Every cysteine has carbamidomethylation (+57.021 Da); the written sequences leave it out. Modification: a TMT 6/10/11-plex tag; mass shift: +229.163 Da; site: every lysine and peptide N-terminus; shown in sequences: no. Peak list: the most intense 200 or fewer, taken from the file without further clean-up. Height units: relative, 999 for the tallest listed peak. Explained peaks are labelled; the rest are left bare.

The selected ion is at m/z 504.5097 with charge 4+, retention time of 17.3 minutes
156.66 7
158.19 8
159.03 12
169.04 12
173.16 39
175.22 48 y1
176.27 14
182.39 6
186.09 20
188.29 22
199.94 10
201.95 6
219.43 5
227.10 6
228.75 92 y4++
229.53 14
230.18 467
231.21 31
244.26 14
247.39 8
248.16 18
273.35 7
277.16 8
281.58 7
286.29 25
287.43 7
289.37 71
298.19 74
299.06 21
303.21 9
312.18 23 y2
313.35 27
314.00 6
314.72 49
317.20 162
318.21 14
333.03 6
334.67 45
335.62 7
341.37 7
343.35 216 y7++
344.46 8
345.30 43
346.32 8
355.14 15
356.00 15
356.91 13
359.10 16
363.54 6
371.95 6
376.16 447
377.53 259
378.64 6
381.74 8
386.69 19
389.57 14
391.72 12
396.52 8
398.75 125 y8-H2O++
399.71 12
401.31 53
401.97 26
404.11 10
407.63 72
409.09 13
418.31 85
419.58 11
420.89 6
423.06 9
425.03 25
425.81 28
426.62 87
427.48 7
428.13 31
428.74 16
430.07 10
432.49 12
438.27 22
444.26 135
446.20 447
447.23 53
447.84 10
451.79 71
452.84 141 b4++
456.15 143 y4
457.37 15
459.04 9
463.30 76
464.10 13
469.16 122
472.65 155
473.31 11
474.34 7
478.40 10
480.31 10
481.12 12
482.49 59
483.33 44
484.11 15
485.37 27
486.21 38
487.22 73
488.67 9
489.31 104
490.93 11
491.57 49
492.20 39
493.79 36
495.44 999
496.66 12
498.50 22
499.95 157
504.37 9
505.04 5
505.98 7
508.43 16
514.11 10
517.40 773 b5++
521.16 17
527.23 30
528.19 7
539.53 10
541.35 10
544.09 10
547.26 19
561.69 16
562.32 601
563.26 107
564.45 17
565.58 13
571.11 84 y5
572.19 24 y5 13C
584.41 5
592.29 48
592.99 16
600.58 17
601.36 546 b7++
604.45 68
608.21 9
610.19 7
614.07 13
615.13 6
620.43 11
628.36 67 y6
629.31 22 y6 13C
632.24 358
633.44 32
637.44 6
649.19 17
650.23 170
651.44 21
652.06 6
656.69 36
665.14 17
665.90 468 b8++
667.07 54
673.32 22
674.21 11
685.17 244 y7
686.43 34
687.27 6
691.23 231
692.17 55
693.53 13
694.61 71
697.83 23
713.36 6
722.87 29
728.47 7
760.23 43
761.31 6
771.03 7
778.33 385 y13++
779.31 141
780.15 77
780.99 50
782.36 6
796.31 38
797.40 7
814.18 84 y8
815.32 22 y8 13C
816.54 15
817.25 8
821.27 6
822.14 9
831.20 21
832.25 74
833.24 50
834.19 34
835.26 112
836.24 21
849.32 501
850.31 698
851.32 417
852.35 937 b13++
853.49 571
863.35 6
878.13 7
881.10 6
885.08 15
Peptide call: ETSKEPAEGGDGSHR, 99%
Calculated monoisotopic mass: 2014.0121 Da
Cleavages seen: 10 of 14
Source protein: Synaptic vesicle membrane protein VAT-1 homolog-like (Vat1l, Q80TB8)
Protein positions: 19-33

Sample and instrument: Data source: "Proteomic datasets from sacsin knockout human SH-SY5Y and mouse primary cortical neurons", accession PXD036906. The sample under study is from Mus musculus. Proteolysis: trypsin. The fragmentation method was CID. Fragments were measured at unit resolution, so match them within 0.5 m/z.